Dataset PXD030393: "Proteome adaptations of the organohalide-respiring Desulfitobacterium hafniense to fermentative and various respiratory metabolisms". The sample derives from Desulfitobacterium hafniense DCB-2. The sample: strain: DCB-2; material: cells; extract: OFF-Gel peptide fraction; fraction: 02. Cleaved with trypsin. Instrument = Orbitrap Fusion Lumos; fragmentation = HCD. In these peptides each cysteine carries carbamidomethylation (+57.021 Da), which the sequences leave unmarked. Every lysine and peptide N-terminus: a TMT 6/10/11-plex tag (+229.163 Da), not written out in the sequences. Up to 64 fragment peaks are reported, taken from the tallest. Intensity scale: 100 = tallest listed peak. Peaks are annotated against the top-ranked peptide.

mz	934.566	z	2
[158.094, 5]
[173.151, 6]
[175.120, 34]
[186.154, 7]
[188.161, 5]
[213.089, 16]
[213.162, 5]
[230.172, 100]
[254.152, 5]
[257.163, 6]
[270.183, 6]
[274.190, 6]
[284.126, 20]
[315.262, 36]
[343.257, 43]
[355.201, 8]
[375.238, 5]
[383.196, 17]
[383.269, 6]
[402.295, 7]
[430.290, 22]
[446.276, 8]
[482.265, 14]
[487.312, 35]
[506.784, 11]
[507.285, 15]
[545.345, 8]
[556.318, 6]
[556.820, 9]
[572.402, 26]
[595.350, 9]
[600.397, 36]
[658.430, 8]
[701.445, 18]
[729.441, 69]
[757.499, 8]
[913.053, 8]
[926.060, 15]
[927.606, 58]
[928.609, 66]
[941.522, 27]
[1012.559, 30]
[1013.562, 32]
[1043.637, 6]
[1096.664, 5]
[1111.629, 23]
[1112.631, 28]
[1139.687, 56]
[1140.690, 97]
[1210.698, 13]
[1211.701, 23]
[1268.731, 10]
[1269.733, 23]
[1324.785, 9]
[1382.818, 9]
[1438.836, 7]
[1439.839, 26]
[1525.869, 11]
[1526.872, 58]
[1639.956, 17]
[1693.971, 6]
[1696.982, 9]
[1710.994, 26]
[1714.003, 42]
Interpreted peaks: y1 at 175.120, y2 at 274.190, y3 at 375.238, y4 at 446.276, y5 at 545.345, y6 at 658.430, y7 at 757.499, y9 at 927.606, y11 at 1139.687, y12 at 1268.731, y14 at 1438.836, y15 at 1525.869, b1 at 343.257, b2 at 430.290, b3 at 487.312, b4 at 600.397, b5 at 729.441, b7 at 941.522, b8 at 1012.559, b9 at 1111.629, b10 at 1210.698, y1-NH3 at 158.094, y2-NH3 at 257.163, a1 at 315.262, a2 at 402.295, a4 at 572.402, a5 at 701.445, int. PD at 213.089, int. VI at 213.162, int. AVV at 270.183, int. PDA at 284.126, int. PDAV at 383.196, int. AVVI at 383.269, int. PDAVV at 482.265, int. PDAVVI at 595.350, cleaved tag at 230.172, y9 13C at 928.609, b8 13C at 1013.562, b9 13C at 1112.631
Best hit: LSGLEPDAVVIVATVR (0.99)
Modified residues: only the fixed ones
Theoretical neutral mass: 1867.0982 Da
Backbone bonds with an ion: 14 of 15
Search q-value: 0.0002
From protein: Formate--tetrahydrofolate ligase 2 (fhs2, Q24ZZ8)
Organism: Desulfitobacterium hafniense
Observed mass: 1867.117 Da
Residues whose order the peaks leave open: P6-D7